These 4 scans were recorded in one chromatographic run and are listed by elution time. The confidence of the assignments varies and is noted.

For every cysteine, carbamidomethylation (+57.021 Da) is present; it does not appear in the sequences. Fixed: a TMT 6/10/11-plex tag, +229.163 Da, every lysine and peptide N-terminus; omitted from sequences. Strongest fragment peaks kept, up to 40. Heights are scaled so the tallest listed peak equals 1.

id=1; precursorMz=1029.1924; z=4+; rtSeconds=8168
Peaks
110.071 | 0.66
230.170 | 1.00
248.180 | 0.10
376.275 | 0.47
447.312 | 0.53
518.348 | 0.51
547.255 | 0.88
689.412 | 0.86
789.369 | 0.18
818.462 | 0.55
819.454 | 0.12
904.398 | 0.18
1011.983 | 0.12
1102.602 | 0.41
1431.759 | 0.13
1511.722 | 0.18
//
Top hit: no reliable match
Neutral mass: 4112.740 Da

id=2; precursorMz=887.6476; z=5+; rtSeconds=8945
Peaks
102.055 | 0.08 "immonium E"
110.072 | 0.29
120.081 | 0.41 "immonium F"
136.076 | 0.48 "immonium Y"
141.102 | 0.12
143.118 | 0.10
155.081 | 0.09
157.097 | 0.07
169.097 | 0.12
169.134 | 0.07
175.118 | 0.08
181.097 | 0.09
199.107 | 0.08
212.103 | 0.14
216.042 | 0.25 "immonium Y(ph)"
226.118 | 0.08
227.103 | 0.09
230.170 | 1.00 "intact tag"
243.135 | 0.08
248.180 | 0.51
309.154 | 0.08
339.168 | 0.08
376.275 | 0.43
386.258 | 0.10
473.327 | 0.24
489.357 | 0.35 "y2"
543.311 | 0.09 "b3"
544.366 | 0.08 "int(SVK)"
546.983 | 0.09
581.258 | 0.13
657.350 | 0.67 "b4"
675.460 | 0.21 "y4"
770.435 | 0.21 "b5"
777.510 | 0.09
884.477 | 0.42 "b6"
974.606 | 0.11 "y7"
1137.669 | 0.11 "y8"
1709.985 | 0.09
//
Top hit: NAQNINPSSSQNSQNFATYKEGY[Phospho]NVYGIESVKI via the M+2 peak (unlikely, 20%); alternatively NAQNINPSSSQNSQNFATY[Phospho]KEGYNVYGIESVKI via the M+2 peak (unlikely, 20%); alternatively NAQNINPSS[Phospho]SQNSQNFATYKEGYNVYGIESVKI via the M+2 peak (unlikely, 5%); alternatively NAQNINPSSSQNS[Phospho]QNFATYKEGYNVYGIESVKI via the M+2 peak (unlikely, 5%)
The site of the modification is ambiguous.
Neutral mass: 4433.202 Da (M+2 peak)

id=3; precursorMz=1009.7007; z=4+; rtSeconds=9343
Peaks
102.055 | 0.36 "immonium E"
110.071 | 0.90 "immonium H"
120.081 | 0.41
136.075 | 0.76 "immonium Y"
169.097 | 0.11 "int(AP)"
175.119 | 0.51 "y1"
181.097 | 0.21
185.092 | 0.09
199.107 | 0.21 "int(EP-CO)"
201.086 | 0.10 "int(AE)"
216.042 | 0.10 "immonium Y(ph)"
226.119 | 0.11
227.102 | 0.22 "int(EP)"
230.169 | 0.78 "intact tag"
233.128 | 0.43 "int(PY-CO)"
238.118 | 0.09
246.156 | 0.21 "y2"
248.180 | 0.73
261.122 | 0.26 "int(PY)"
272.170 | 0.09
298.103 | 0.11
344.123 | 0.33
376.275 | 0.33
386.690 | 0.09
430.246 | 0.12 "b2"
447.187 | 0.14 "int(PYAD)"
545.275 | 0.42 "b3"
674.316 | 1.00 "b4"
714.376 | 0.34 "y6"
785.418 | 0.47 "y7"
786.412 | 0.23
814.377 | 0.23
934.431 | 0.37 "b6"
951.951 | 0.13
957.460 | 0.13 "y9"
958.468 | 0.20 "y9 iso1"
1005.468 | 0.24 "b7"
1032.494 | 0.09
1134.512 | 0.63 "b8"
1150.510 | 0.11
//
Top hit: AEDEPYAEPYADYGGLQEHVY[Phospho]EEIGDAPELEAR via the M+1 peak (possible, 45%); alternatively AEDEPYAEPY[Phospho]ADYGGLQEHVYEEIGDAPELEAR via the M+1 peak (unlikely, 20%); alternatively AEDEPYAEPYADY[Phospho]GGLQEHVYEEIGDAPELEAR via the M+1 peak (unlikely, 20%)
The site of the modification is ambiguous.
Neutral mass: 4034.774 Da (M+1 peak)

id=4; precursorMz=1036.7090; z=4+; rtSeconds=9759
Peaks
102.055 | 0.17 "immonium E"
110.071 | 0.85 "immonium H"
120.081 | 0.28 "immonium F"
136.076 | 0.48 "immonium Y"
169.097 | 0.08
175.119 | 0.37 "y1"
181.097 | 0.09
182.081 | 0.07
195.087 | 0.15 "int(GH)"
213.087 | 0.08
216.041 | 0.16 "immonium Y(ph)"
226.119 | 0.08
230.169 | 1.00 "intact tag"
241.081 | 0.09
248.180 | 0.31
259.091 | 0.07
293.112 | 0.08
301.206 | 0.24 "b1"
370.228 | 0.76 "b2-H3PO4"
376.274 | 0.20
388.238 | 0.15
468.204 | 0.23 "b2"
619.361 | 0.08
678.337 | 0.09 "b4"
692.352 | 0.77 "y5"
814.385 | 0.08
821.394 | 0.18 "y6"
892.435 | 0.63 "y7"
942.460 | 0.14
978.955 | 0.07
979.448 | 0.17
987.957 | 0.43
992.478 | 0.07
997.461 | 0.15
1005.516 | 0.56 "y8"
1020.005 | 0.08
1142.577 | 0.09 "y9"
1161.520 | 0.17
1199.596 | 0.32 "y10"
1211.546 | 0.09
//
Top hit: AS[Phospho]PLY[Phospho]ATY[Phospho]KADSFSEGDDLSQGHLAEPCFLR (unlikely, 30%); alternatively AS[Phospho]PLY[Phospho]ATYKADSFSEGDDLS[Phospho]QGHLAEPCFLR (unlikely, 15%); alternatively AS[Phospho]PLY[Phospho]ATYKADS[Phospho]FSEGDDLSQGHLAEPCFLR (unlikely, 10%); alternatively AS[Phospho]PLY[Phospho]ATYKADSFS[Phospho]EGDDLSQGHLAEPCFLR (unlikely, 10%)
The site of the modification is ambiguous.
Neutral mass: 4142.807 Da

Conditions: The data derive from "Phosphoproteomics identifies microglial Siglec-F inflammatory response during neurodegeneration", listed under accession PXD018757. The sample analysed here came from Mus musculus. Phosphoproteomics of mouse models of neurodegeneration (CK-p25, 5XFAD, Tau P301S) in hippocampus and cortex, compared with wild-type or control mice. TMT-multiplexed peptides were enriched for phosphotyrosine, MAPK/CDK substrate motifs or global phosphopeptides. Experimental condition: method: TMT labelled, phosphopeptide enrichment, LC-MS/MS; extract: phosphotyrosine enrichment. Digestion protease: trypsin. The fragments were produced by HCD.